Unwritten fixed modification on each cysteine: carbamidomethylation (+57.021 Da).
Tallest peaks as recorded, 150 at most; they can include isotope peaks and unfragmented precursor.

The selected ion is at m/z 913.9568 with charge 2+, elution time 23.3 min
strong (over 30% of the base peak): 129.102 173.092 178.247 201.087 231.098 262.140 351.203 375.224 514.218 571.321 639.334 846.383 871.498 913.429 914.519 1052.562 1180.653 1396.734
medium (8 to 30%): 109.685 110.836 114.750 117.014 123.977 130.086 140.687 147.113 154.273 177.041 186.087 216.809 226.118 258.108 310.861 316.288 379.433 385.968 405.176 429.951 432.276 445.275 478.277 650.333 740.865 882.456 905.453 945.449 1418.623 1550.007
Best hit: AETETDKAVKDTYLDK - 99%
PTMs: none
Calculated monoisotopic mass: 1825.8945 Da
Intensity explained: 44%
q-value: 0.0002
Stretches of unproven order: A1-E2, T3-E4, T5-D6, K10-D11, T12-Y13
Annotation: 147.11 = y1 +K; 262.14 = y2 +D; 375.22 = y3 +L; 639.33 = y5 +TY; 882.46 = y7 +KD; 1052.56 = y9 +AV; 1180.65 = y10 +K; 1396.73 = y12 +TD; 201.09 = b2 +AE; 846.38 = b8; 945.45 = b9 +V; 129.10 = y1-H2O; 130.09 = y1-NH3; 514.22 = b5-H2O; 173.09 = a2; 231.10 = internal ET

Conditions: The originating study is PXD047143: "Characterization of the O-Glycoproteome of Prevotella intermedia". The sample derives from Prevotella intermedia ATCC 25611 = DSM 20706. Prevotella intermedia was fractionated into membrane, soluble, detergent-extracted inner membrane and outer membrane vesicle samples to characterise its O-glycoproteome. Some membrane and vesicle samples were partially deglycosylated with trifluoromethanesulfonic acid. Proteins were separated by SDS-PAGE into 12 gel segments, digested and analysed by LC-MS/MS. The sample: strain: ATCC 25611. Cleavage enzyme: trypsin. The experiment used Orbitrap Fusion Lumos as its mass spectrometer.